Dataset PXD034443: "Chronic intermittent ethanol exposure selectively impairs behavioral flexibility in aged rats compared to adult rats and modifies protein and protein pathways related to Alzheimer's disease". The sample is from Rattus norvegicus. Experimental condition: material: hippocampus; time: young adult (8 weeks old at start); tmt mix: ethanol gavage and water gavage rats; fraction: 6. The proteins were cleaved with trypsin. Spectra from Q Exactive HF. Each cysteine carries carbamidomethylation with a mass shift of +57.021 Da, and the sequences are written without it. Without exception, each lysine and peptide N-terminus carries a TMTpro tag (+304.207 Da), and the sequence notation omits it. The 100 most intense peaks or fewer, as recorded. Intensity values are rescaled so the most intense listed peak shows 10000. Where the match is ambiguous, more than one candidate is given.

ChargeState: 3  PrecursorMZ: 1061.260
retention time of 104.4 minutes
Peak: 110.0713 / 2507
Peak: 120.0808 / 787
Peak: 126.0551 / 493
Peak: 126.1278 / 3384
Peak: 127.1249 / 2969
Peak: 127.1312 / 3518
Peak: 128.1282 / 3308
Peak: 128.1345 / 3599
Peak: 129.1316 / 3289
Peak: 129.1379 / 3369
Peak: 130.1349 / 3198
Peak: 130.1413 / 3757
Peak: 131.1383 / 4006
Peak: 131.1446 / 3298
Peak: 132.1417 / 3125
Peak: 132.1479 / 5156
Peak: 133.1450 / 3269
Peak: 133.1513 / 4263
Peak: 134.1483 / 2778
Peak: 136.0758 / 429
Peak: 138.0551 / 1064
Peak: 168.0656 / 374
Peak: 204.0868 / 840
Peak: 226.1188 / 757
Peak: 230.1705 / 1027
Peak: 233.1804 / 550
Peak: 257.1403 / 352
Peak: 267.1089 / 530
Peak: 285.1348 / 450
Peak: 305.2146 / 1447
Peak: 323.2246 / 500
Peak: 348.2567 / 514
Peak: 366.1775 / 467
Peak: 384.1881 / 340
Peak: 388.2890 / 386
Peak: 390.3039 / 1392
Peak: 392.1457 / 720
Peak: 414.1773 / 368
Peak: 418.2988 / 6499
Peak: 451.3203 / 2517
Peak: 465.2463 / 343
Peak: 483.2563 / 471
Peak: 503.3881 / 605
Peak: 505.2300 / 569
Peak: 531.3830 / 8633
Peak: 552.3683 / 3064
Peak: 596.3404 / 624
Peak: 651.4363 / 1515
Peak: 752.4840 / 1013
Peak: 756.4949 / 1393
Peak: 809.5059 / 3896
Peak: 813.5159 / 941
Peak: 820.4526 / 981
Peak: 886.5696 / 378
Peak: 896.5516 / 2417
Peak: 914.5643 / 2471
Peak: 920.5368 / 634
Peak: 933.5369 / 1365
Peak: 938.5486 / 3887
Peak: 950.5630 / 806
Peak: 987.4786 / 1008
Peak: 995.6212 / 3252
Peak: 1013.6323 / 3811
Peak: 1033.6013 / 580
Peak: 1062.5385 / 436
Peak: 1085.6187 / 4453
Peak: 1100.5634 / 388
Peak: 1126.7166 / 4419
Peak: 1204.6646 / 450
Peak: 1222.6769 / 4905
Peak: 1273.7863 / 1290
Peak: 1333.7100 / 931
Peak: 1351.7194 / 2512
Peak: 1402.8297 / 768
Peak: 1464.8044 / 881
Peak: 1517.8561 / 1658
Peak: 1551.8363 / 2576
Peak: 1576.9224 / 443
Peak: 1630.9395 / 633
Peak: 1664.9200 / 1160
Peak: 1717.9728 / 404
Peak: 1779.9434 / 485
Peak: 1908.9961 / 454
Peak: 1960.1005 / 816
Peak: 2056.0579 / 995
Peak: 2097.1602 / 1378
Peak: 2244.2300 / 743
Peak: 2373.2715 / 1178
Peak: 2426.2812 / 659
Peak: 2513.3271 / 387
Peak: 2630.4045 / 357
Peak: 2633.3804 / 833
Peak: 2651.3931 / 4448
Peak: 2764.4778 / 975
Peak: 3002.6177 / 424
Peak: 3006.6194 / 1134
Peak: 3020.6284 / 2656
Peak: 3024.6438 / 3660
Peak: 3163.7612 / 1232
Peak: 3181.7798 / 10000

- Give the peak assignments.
  451.3203 is y1 +K, 552.3683 is y2 +T, 651.4363 is y3 +V, 752.4840 is y4 +T, 809.5059 is y5 +G, 938.5486 is y6 +E, 1085.6187 is y7 +F, 1222.6769 is y8 +H, 1351.7194 is y9 +E, 1464.8044 is y10 +I, 1551.8363 is y11 +S, 1664.9200 is y12 +I, 1779.9434 is y13 +D, 1908.9961 is y14 +E, 2056.0579 is y15 +F, 2426.2812 is y19, 2651.3931 is y21 +PQ, 2764.4778 is y22 +L, 418.2988 is b1 +L, 531.3830 is b2 +L, 756.4949 is b4 +PQ, 813.5159 is b5 +G, 914.5643 is b6 +T, 1013.6323 is b7 +V, 1126.7166 is b8 +I, 1273.7863 is b9 +F, 1402.8297 is b10 +E, 1517.8561 is b11 +D, 1630.9395 is b12 +I, 1717.9728 is b13 +S, 1960.1005 is b15 +IE, 2097.1602 is b16 +H, 2244.2300 is b17 +F, 2373.2715 is b18 +E, 2630.4045 is b21 +GTV, 920.5368 is y6-H2O, 1204.6646 is y8-H2O, 1333.7100 is y9-H2O, 2633.3804 is y21-H2O, 896.5516 is b6-H2O, 995.6212 is b7-H2O, 2513.3271 is b20-H2O, 390.3039 is a1, 503.3881 is a2, 886.5696 is a6, 3181.7798 is p, 226.1188 is PQ internal, 257.1403 is HF-CO internal, 267.1089 is EH internal, 285.1348 is HF internal, 384.1881 is PQGT internal, 392.1457 is FED internal, 414.1773 is EHF internal, 483.2563 is PQGTV internal, 505.2300 is IFED internal, 596.3404 is PQGTVI internal, 110.0713 is imm(H), 120.0808 is imm(F), 305.2146 is tag ion, 126.1278 is tag reporter, 127.1249 is tag reporter, 127.1312 is tag reporter, 128.1282 is tag reporter, 128.1345 is tag reporter, 129.1316 is tag reporter, 129.1379 is tag reporter, 130.1349 is tag reporter, 130.1413 is tag reporter, 131.1383 is tag reporter, 131.1446 is tag reporter, 132.1417 is tag reporter, 132.1479 is tag reporter, 133.1450 is tag reporter, 133.1513 is tag reporter, 134.1483 is tag reporter

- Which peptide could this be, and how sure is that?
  {"LLPQGTVIFEDISIEHFEGTVTK": "high"}